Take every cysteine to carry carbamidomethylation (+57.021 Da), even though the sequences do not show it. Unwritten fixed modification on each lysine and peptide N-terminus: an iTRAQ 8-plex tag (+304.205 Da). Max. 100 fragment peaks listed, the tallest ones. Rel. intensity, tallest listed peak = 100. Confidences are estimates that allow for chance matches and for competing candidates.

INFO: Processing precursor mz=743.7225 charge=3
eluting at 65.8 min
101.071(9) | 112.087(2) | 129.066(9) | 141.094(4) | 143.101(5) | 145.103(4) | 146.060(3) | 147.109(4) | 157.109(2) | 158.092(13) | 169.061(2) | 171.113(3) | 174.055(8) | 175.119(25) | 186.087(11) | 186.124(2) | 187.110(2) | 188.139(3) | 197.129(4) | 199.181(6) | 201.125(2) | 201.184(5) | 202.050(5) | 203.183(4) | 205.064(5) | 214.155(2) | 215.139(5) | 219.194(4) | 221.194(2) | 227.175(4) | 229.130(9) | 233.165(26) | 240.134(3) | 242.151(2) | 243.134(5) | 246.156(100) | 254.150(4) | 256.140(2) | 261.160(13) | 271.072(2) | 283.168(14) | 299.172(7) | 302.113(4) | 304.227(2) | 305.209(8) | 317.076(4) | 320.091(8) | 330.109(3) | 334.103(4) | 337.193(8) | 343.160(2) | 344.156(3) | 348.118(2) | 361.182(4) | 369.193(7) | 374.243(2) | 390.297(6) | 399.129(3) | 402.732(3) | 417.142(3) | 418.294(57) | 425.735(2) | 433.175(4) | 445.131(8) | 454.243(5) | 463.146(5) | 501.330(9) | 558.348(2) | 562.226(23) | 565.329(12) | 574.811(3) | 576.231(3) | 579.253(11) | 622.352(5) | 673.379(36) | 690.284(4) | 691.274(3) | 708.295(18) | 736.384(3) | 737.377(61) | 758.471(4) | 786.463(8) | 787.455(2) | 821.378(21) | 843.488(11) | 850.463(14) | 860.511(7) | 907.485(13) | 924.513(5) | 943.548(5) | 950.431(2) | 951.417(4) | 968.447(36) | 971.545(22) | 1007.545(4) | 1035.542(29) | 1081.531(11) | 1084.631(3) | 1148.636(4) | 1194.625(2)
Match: LM(+15.99)GDLGQLIFLEW(+31.99)DAR
Probability correct: 0.90
Mods: oxidation on M2 and dioxidation on W13; Calculated monoisotopic mass: 2228.1454 Da; Error: +0.1 ppm; Explained intensity: 82%; Bond coverage: 15 of 15; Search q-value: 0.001; Source protein: NADH dehydrogenase [ubiquinone] 1 alpha subcomplex subunit 9, mitochondrial (Ndufa9, Q5BK63); Measured neutral mass: 2228.146 Da; Order not shown by the fragments: none
Interpreted peaks: imm. Q = 101.07; imm. R-NH3 = 112.09; y1-H2O+ = 157.11; y1-NH3+ = 158.09; int(LG) = 171.11; y1+ = 175.12; int(GQ) = 186.09; int(LI-CO) = 199.18; int(M(+15.99)G) = 205.06; int(QL-CO) = 214.16; int(LE-CO) = 215.14; int(LI) = 227.18; y2-NH3+ = 229.13; int(IF-CO) = 233.17; int(QL) = 242.15; int(LE) = 243.13; y2+ = 246.16; int(IF) = 261.16; int(LGQ) = 299.17; whole tag = 305.21; int(M(+15.99)GD) = 320.09; int(EW(+31.99)-H2O) = 330.11; int(W(+31.99)D) = 334.10; int(GDLG) = 343.16; y3-NH3+ = 344.16; int(EW(+31.99)) = 348.12; y3+ = 361.18; int(LIF) = 374.24; a1+ = 390.30; b1+ = 418.29; int(M(+15.99)GDL) = 433.18; int(EW(+31.99)D-H2O) = 445.13; int(EW(+31.99)D) = 463.15; b2-CH4SO+ = 501.33; b3-CH4SO+ = 558.35; y4-NH3+ = 562.23; b2+ = 565.33; int(LEW(+31.99)D) = 576.23; y4+ = 579.25; b3+ = 622.35; b4-CH4SO+ = 673.38; y5-H2O+ = 690.28; y5-NH3+ = 691.27; y5+ = 708.30; b4+ = 737.38; b5-CH4SO+ = 786.46; b5-CH4SO+ isotope = 787.46; y6+ = 821.38; b6-CH4SO+ = 843.49; b5+ = 850.46; b6+ = 907.49; y7-H2O+ = 950.43; y7-NH3+ = 951.42; y7+ = 968.45; b7-CH4SO+ = 971.55; a7+ = 1007.55; b7+ = 1035.54; y8+ = 1081.53; b8-CH4SO+ = 1084.63; b8+ = 1148.64; y9+ = 1194.63

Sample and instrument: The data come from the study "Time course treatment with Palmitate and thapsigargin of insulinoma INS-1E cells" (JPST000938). The sample under study is from Rattus rattus. Experimental condition: material: INS-1E insulinoma cells; strain: INS-1E. Enzyme: trypsin. Fragmentation was carried out by HCD, with LTQ Orbitrap Velos as the instrument.